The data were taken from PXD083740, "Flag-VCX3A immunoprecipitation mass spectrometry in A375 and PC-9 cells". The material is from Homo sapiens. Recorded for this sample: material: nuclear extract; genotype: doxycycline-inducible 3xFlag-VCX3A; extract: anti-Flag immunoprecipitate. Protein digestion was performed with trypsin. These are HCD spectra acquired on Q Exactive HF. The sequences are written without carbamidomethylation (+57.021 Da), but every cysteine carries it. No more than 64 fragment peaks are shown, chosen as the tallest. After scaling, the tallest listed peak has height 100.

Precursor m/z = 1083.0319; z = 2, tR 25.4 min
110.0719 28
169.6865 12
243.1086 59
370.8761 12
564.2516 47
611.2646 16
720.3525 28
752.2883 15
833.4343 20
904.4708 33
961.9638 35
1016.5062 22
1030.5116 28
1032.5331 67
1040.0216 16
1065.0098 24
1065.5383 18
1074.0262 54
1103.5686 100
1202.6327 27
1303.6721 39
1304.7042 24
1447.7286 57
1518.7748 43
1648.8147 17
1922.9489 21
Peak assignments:
- 243.1086: y2
- 564.2516: y5
- 720.3525: y6
- 833.4343: y7
- 904.4708: y8
- 1032.5331: y10
- 1103.5686: y11
- 1202.6327: y12
- 1303.6721: y13
- 1447.7286: y15
- 1518.7748: y16
- 1922.9489: b20
- 1030.5116: b21^2
- 1074.0262: precursor-H2O^2
- 110.0719: imm. H
Candidate: ELSSTEAGSTVAGAALRPSHHS
Probability correct: 99%
Modified residues: none
Elemental formula: C89H145N29O34
Calculated mass: 2164.0509 Da
Precursor mass error: -0.8 ppm
Explained intensity: 75%
Protein match: FK506-binding protein 15 (FKBP15, Q5T1M5)
Residues: 1137-1158
Organism: Homo sapiens
Measured neutral mass: 2164.049 Da